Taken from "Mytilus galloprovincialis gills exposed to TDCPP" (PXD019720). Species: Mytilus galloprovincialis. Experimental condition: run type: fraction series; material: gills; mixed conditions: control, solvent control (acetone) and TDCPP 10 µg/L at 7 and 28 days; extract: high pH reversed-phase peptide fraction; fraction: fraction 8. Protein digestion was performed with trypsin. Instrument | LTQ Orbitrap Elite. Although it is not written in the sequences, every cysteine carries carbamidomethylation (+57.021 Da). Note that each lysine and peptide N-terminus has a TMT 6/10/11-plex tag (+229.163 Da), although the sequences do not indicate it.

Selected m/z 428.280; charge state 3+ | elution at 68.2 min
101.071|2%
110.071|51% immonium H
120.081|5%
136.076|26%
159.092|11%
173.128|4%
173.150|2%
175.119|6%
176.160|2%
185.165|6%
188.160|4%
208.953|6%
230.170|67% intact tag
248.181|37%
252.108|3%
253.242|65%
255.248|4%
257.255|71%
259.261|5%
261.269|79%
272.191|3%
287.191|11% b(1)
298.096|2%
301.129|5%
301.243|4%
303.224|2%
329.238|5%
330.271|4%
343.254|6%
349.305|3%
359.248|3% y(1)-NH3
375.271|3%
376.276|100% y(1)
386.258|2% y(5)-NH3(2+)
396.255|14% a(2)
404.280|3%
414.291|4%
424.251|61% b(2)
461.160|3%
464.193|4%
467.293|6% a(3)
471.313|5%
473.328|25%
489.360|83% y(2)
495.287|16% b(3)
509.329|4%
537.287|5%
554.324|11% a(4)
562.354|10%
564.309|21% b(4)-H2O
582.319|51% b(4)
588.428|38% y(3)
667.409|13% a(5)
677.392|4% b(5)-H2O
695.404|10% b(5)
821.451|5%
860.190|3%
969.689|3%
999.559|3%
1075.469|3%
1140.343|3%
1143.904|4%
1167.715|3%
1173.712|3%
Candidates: {"GHASLVIK": 0.99}
Modifications: only the fixed ones; Calculated mass: 1281.8175 Da; Backbone bonds with an ion: 7 of 7; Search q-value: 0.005; Neutral mass: 1281.818 Da; Order not fixed by the main ion series: none